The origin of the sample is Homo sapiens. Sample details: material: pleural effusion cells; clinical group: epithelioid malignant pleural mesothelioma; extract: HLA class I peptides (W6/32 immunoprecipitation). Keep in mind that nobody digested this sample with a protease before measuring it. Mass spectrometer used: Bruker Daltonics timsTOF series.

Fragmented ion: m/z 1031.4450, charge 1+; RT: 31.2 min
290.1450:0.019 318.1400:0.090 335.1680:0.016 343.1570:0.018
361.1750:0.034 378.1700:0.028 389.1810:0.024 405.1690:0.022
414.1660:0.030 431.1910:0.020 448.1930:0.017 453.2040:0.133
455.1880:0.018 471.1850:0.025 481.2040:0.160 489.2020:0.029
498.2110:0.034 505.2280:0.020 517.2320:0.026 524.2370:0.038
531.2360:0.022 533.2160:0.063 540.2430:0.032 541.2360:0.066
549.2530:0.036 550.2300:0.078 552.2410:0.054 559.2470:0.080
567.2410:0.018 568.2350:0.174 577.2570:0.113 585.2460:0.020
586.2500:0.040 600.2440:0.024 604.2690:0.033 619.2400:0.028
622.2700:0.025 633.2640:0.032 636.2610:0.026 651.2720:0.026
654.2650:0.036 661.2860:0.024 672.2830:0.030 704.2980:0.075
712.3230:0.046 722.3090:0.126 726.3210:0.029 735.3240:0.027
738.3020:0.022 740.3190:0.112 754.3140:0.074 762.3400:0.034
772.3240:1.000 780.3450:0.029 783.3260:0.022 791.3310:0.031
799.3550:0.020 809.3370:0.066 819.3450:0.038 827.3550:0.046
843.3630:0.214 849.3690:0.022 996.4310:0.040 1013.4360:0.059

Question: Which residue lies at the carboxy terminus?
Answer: That is tryptophan (W).

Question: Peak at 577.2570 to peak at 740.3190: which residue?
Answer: A gap of 163.0620 fits tyrosine (Y), residue mass 163.0633.

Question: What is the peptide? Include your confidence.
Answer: STAPGYYSW, near certain

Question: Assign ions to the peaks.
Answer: int. PGY (318.1400), int. APGY (389.1810), int. YYS (414.1660), y3 (455.1880), int. GYYS (471.1850), int. PGYY (481.2040), b6-H2O (559.2470), int. PGYYS (568.2350), b6 (577.2570), y4-H2O (600.2440), a7 (712.3230), b7-H2O (722.3090), b7 (740.3190), y6-H2O (754.3140), y6 (772.3240), a8 (799.3550), b8-H2O (809.3370), b8 (827.3550), y7 (843.3630), prec-H2O (1013.4360)

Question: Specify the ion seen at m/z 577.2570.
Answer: You are looking at b6 at m/z 577.2570, which corresponds to the first 6 residues (STAPGY), charge 1+.

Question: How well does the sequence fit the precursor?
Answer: m/z (calc) = 1031.4469; error = -1.8 ppm.

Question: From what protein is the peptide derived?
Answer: Caspase-3 (CASP3, P42574), residues 198 to 206.